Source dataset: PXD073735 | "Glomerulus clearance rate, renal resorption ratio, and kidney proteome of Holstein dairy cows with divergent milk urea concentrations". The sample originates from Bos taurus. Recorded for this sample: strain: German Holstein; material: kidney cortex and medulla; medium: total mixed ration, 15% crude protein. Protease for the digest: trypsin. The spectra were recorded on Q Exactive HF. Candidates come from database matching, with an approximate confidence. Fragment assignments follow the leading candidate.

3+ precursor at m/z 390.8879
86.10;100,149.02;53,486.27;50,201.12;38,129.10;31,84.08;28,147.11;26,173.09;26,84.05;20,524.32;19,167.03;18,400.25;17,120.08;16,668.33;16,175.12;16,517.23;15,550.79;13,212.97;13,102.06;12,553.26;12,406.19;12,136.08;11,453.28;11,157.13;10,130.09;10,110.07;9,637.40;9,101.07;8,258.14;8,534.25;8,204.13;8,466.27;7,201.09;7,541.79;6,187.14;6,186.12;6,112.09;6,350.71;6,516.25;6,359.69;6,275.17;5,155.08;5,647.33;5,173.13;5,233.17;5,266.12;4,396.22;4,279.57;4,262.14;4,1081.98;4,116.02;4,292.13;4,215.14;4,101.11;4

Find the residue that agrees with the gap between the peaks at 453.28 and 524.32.
Observed 71.04, residue mass 71.04, matched to alanine (A).

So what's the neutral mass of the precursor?
It comes to 1169.642 Da, via (m/z − 1.00728) × 3.

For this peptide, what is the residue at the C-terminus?
K, lysine.

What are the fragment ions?
imm(Q-NH3) 84.05
imm(K-NH3) 84.08
imm(L/I) 86.10
imm(Q) 101.07
a1 101.11
y1-H2O 129.10
y1-NH3 130.09
y1 147.11
b2 186.12
y2 262.14
y7++ 359.69
y4 406.19
b5 453.28
y5-H2O 516.25
y5-NH3 517.23
b6 524.32
y5 534.25
b7 637.40
y6 647.33

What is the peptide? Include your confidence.
KGPGLAIQSGDK, 0.99

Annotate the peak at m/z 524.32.
The m/z 524.32 peak is b6, meaning the first 6 residues (KGPGLA), charge 1+.

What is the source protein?
RNA-binding protein 14 (RBM14, Q5EA36), residues 153 to 164.

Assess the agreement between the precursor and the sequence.
+1.2 ppm, based on a calculated m/z of 390.8874.